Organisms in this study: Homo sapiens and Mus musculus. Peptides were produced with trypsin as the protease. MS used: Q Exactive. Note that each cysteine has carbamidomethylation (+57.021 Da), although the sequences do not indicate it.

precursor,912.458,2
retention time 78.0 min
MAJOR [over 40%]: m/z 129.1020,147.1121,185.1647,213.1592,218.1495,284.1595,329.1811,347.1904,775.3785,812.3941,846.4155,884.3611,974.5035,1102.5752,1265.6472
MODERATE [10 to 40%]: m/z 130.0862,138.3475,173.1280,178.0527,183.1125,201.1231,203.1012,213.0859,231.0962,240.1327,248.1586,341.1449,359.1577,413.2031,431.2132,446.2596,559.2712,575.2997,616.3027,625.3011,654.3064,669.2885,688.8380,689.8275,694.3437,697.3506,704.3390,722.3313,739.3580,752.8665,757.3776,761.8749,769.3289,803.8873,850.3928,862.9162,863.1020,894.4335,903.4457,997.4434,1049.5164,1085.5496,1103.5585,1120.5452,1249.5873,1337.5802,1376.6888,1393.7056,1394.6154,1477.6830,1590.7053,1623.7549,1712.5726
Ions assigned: {"y(1) +K": 147.1121, "y(2) +A": 218.1495, "y(3) +E": 347.1904, "y(4) +V": 446.2596, "y(5) +E": 575.2997, "y(6) +E": 704.3390, "y(7) +A": 775.3785, "y(8) +A": 846.4155, "y(9) +K": 974.5035, "y(10) +Q": 1102.5752, "y(11) +Y": 1265.6472, "y(12) +Q": 1393.7056, "y(12)++": 697.3506, "y(13)++ +E": 761.8749, "y(14) +T": 1623.7549, "y(14)++": 812.3941, "y(15)++ +T": 862.9162, "b(2) +VT": 201.1231, "b(4) +TE": 431.2132, "b(5) +Q": 559.2712, "b(6) +Y": 722.3313, "b(7) +Q": 850.3928, "b(9) +KA": 1049.5164, "b(10) +A": 1120.5452, "b(11) +E": 1249.5873, "b(11)++": 625.3011, "b(12)++ +E": 689.8275, "b(13)++ +V": 739.3580, "b(14)++ +E": 803.8873, "y(1)-H2O": 129.1020, "y(1)-NH3": 130.0862, "y(3)-H2O": 329.1811, "y(7)-H2O": 757.3776, "y(10)-NH3": 1085.5496, "y(12)-NH3": 1376.6888, "y(12)-NH3++": 688.8380, "y(13)-H2O++": 752.8665, "b(2)-H2O": 183.1125, "b(3)-H2O": 284.1595, "b(4)-H2O": 413.2031, "b(11)-H2O++": 616.3027, "a(2)": 173.1280, "precursor-H2O++": 903.4457, "internal TT": 203.1012, "internal TE-H2O": 213.0859, "internal TE": 231.0962}
Best candidate: VTTEQYQKAAEEVEAK
Chance of being right: 0.99
Formula: C78H126N20O30; Theoretical neutral mass: 1822.8949 Da; Intensity explained: 71%; Cleavages seen: 15 of 15; Taxon: Homo sapiens; Stretches of unproven order: none